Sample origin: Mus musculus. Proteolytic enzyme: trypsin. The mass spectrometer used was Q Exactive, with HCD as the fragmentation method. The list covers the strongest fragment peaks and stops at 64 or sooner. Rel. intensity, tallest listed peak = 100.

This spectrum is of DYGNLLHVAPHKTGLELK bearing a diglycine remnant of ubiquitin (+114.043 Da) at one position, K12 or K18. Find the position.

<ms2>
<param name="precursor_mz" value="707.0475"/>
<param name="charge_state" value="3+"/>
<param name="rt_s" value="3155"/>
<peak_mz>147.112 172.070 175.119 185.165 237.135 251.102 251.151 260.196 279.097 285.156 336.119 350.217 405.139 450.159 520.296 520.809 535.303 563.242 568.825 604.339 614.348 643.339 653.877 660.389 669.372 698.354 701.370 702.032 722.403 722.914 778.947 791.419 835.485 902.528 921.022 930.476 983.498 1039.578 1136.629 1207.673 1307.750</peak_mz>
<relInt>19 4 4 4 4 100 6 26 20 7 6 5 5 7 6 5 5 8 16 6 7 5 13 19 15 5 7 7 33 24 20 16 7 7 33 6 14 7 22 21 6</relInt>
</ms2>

A modification at K12 accounts for y(1) at 147.112, y(2) at 260.196 and y(6) at 660.389, whereas one at K18 does not. Position of the modification: K12. Written out: DYGNLLHVAPHK(+114.04)TGLELK.

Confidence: 99%
Ions assigned:
251.102	a(2)
722.403	y(12)++
921.022	y(16)++
260.196	y(2)
1136.629	y(9)
1207.673	y(10)
279.097	b(2)
778.947	y(13)++
660.389	y(6)
147.112	y(1)
568.825	y(9)++
983.498	b(9)
653.877	y(11)++
563.242	b(5)
701.370	p-NH3+++
1039.578	y(8)
614.348	y(16)+++
835.485	y(14)++
450.159	b(4)
902.528	y(7)
285.156	int GNL
930.476	b(16)++
336.119	b(3)
604.339	y(10)++
520.296	y(8)++
251.151	int LH
350.217	int LHV
237.135	int HV
172.070	int GN